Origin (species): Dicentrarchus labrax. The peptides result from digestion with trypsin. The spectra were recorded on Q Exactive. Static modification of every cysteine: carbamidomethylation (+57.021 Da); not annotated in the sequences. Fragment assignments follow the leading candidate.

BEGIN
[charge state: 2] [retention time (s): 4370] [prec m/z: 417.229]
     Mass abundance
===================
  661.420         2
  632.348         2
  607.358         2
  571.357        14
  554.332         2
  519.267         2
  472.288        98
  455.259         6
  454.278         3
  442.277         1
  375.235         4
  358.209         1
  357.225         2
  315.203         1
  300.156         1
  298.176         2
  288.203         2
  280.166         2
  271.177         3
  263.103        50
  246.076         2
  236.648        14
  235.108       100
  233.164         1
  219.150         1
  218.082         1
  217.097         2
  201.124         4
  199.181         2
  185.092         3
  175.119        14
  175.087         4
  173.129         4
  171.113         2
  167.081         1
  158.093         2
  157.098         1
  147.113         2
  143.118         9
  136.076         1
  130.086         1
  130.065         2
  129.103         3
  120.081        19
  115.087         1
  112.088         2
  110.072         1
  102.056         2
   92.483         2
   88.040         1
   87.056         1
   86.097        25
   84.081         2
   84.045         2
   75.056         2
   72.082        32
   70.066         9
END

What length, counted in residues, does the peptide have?
Number of residues: 7.

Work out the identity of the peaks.
- y1, 175.119
- y2, 288.203
- y3, 375.235
- y4, 472.288
- y4++, 236.648
- y5, 571.357
- b2, 263.103
- y1-NH3, 158.093
- y2-NH3, 271.177
- y3-H2O, 357.225
- y3-NH3, 358.209
- y4-H2O, 454.278
- y4-NH3, 455.259
- y5-NH3, 554.332
- a1, 88.040
- a2, 235.108
- internal-PS-CO, 157.098
- internal-PS-H2O, 167.081
- internal-SL-CO, 173.129
- internal-PS, 185.092
- internal-SL, 201.124
- internal-PSL-H2O, 280.166
- internal-PSL, 298.176
- Imm-P, 70.066
- Imm-V, 72.082
- Imm-L/I, 86.097
- Imm-R-NH3, 112.088
- Imm-F, 120.081

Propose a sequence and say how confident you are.
- DFVPSLR, 99%

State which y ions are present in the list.
y1, y2, y3, y4 and y5.